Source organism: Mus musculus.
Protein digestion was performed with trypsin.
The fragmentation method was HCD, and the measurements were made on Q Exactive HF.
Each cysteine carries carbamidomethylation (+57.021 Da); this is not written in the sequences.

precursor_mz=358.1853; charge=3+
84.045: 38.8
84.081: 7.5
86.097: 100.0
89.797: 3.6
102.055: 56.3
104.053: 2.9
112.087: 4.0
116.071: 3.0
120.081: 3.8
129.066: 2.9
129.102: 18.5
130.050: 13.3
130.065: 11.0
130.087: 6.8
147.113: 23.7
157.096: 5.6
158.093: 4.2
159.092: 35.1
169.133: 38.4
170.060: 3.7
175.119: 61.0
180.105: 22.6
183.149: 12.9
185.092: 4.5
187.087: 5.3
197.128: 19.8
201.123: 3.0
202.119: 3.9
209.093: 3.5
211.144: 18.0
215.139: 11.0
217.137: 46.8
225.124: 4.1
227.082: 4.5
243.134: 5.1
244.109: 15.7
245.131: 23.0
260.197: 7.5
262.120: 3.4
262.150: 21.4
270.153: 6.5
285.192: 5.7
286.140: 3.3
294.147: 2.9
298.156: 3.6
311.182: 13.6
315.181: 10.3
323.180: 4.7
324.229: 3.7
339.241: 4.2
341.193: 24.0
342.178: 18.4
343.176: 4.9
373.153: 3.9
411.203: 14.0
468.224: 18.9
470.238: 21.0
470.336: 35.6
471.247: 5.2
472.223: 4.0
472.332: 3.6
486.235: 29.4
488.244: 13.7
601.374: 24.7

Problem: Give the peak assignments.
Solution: 175.119 [y1], 262.150 [y2], 180.105 [y3++], 488.244 [y4], 243.134 [b2], 486.235 [b4], 158.093 [y1-NH3], 341.193 [y3-H2O], 342.178 [y3-NH3], 470.238 [y4-H2O], 225.124 [b2-H2O], 411.203 [b3-H2O], 468.224 [b4-H2O], 102.055 [a1], 215.139 [a2], 129.102 [int. GV-CO], 157.096 [int. GV], 185.092 [int. PS], 244.109 [int. WG], 286.140 [int. GVE], 343.176 [int. WGV], 84.045 [imm E-H2O], 86.097 [imm L/I], 112.087 [imm R-NH3], 159.092 [imm W]

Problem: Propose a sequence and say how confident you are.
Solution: EIWGVEPSR 0.99

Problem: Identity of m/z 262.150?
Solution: m/z 262.150 corresponds to y2, i.e. the last 2 residues (SR), charge 1+.

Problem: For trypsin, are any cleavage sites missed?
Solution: Missed cleavages: none.

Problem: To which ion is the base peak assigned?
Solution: Peak m/z 86.097 -> imm L/I: the immonium ion of leucine or isoleucine.

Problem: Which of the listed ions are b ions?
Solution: b2 and b4.